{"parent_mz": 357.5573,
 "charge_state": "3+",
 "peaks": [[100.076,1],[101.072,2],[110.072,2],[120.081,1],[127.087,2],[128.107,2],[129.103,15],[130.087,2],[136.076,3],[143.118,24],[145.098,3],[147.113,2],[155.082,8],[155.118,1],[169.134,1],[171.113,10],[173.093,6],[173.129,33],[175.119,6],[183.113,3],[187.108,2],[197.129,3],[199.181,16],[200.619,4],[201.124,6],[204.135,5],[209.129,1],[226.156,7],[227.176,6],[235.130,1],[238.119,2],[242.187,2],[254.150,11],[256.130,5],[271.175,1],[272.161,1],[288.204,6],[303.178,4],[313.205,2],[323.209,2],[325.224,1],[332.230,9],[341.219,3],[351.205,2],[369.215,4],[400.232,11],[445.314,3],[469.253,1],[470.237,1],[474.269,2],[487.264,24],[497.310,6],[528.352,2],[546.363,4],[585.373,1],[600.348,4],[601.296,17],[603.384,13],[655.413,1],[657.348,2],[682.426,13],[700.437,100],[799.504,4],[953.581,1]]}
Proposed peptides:
  VATVPGTLK[Carbamidomethyl]K, probability 0.70
  VATVPGTLKK[Carbamidomethyl], probability 0.05
The doubt is over which residue is modified.
Annotation for the first candidate:
- 147.113: y1
- 332.230: y2
- 445.314: y3
- 546.363: y4
- 603.384: y5
- 700.437: y6
- 799.504: y7
- 171.113: b2
- 272.161: b3
- 129.103: y1-H2O
- 130.087: y1-NH3
- 528.352: y4-H2O
- 585.373: y5-H2O
- 682.426: y6-H2O
- 953.581: y9-H2O
- 254.150: b3-H2O
- 143.118: a2
- 127.087: internal PG-CO
- 145.098: internal AT-CO
- 155.082: internal PG
- 169.134: internal VP-CO
- 173.093: internal AT
- 173.129: internal TV-CO
- 183.113: internal TV-H2O
- 197.129: internal VP
- 201.124: internal TV
- 238.119: internal PGT-H2O
- 256.130: internal PGT
- 369.215: internal ATVP

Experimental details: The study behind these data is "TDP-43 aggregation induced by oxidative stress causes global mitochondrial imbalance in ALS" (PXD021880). Organism: Mus musculus. Digestion of the proteins employed trypsin. Instrument of acquisition: Q Exactive HF. Processing: isotope clusters collapsed and converted to charge 1; other peaks left as measured.